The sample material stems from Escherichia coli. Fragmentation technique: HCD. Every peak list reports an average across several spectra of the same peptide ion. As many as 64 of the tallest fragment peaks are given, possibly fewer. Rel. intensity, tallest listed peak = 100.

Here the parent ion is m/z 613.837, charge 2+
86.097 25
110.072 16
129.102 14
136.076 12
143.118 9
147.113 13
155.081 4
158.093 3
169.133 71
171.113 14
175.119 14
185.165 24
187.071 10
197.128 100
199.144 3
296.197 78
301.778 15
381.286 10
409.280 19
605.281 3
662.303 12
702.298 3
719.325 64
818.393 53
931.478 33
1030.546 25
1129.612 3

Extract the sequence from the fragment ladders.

Precursor: m/z 613.837; charge: 2+; neutral mass: 1225.659 Da.

Stepping through the y ions from the C-terminus, beginning from water plus a proton (19.018):
y1 175.119: +156.101 = R
y ion 605.281: +430.162 = a gap, not read here
y ion 662.303: +57.022 = G
y ion 719.325: +57.022 = G
y ion 818.393: +99.068 = V
y ion 931.478: +113.085 = L/I
y ion 1030.546: +99.068 = V
y ion 1129.612: +99.066 = V
Last y -> MH+ (whole peptide): 97.05 = P

b ions: N-terminus first, starting mass one proton (1.007):
b2 197.128: +196.121 = a gap (could be P + V, in either order)
b3 296.197: +99.069 = V
b4 409.280: +113.083 = L/I

These singly charged ions give only part of the sequence: PVVLVGG{430.162}R. Any L could be I.

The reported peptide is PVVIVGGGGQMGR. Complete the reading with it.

Gap 430.162 -> GGQMG (430.163)
Peptide mass: 1225.660 Da (calculated).

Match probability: 0.99
Matched peaks: [(197.128, "b2"), (296.197, "b3"), (169.133, "a2"), (719.325, "y8"), (818.393, "y9"), (931.478, "y10"), (86.097, "immonium L/I"), (1030.546, "y11"), (409.280, "b4"), (175.119, "y1"), (662.303, "y7"), (381.286, "a4"), (702.298, "y8-17"), (1129.612, "y12"), (158.093, "y1-17"), (605.281, "y6"), (199.144, "VV internal")]